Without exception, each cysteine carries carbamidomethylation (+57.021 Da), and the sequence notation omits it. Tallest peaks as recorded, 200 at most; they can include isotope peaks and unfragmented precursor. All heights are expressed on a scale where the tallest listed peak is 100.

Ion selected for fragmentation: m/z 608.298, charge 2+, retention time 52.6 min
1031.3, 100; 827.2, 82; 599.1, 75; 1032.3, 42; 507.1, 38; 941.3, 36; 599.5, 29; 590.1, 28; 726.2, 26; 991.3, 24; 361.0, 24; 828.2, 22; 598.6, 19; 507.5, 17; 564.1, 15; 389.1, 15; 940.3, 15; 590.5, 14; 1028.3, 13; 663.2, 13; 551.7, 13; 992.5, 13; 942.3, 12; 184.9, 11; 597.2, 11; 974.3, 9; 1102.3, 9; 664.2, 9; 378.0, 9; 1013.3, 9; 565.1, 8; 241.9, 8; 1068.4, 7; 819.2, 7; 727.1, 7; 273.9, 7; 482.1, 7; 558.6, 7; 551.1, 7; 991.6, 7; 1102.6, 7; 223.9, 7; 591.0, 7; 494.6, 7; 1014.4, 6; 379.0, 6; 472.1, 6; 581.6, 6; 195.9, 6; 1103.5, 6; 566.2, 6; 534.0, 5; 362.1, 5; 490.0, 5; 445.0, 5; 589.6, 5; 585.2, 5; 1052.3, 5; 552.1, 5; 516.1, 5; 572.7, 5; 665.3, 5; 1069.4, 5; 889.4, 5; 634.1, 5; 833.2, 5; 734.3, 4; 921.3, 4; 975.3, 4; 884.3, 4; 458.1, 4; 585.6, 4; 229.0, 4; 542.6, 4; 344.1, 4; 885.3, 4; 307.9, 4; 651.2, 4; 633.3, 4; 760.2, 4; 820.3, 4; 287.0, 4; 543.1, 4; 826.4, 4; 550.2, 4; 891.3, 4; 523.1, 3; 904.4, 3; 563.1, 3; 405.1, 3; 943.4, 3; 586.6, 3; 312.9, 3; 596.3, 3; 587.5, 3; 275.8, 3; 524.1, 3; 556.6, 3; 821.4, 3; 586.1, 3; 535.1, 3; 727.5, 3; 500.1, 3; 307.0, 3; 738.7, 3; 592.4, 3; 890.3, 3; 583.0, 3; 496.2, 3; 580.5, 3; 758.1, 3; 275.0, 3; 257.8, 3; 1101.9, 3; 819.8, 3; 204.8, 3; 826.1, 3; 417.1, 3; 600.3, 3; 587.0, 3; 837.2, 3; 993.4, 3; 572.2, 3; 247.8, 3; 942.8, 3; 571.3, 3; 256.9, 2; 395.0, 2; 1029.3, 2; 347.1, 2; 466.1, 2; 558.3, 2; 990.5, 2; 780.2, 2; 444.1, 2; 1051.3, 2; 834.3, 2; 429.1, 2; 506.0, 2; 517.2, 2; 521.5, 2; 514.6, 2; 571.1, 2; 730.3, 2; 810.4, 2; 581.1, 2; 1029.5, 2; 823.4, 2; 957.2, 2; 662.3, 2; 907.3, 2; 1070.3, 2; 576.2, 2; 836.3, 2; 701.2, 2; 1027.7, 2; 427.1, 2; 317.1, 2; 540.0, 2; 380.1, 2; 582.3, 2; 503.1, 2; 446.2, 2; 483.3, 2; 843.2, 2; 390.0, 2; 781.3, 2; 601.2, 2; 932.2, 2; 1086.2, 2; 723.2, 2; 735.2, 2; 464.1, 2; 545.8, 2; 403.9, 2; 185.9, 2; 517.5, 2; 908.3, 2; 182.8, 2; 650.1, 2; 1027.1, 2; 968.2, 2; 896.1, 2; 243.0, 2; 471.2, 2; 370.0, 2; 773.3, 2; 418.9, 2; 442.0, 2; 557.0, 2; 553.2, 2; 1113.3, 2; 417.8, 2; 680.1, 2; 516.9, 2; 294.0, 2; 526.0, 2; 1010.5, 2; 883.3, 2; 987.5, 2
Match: LAGFTEDSFTK
How sure: 0.99
Mods: none | Explained intensity: 43% | Bonds covered: 8 of 10 | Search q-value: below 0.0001
Fragment matches: [(184.9, "b2"), (241.9, "b3"), (361.0, "a4"), (378.0, "y3-NH3"), (389.1, "b4"), (390.0, "b4 iso1"), (395.0, "y3"), (472.1, "b5-H2O"), (482.1, "y4"), (483.3, "y4 iso1"), (490.0, "b5"), (507.1, "y9-H2O²⁺"), (551.7, "y10²⁺"), (597.2, "y5"), (599.1, "parent-H2O²⁺"), (726.2, "y6"), (727.1, "y6 iso1"), (734.3, "b7"), (735.2, "b7 iso1"), (827.2, "y7"), (828.2, "y7 iso1"), (940.3, "a9"), (974.3, "y8"), (975.3, "y8 iso1"), (1013.3, "y9-H2O"), (1031.3, "y9"), (1032.3, "y9 iso1"), (1051.3, "b10-H2O"), (1102.3, "y10")]

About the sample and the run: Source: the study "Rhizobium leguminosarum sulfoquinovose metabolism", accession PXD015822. Organism: Rhizobium cf. leguminosarum. Experimental condition: material: whole cell lysate; treatment: sulfoquinovose. Digestion of the proteins employed trypsin. These are CID spectra acquired on LTQ Orbitrap Elite. Fragment masses are of low resolution, good to about 0.5 m/z.